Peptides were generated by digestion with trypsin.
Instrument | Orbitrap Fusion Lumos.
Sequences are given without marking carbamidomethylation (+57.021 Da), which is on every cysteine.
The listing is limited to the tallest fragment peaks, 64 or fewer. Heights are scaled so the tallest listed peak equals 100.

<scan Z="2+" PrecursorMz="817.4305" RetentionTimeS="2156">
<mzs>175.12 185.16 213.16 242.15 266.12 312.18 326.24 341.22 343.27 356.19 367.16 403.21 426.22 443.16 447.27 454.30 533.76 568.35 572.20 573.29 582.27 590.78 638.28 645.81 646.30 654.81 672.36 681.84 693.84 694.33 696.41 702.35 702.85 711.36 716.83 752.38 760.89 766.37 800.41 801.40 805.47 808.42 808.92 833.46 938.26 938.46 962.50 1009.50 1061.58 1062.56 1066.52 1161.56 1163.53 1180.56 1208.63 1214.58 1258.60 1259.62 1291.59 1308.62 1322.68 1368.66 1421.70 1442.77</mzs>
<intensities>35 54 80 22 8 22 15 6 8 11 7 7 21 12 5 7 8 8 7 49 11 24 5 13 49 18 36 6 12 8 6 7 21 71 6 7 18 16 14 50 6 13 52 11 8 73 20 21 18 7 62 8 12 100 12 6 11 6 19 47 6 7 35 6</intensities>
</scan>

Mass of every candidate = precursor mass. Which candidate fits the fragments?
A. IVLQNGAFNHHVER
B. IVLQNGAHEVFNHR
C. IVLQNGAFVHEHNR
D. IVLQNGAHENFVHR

It's B: IVLQNGAHEVFNHR.

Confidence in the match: 99%
Fragment matches:
175.12,y1
312.18,y2
426.22,y3
573.29,y4
672.36,y5
801.40,y6
938.46,y7
1009.50,y8
1066.52,y9
533.76,y9 2+
1180.56,y10
590.78,y10 2+
1308.62,y11
654.81,y11 2+
1421.70,y12
711.36,y12 2+
760.89,y13 2+
213.16,b2
326.24,b3
454.30,b4
568.35,b5
696.41,b7
833.46,b8
962.50,b9
1061.58,b10
1208.63,b11
1322.68,b12
1163.53,y10-NH3
582.27,y10-NH3 2+
1291.59,y11-NH3
645.81,y11-H2O 2+
646.30,y11-NH3 2+
702.35,y12-H2O 2+
702.85,y12-NH3 2+
752.38,y13-NH3 2+
185.16,a2
805.47,a8
808.42,prec-H2O 2+
808.92,prec-NH3 2+
242.15,LQ internal
266.12,GAH internal
341.22,VLQ internal
356.19,LQN internal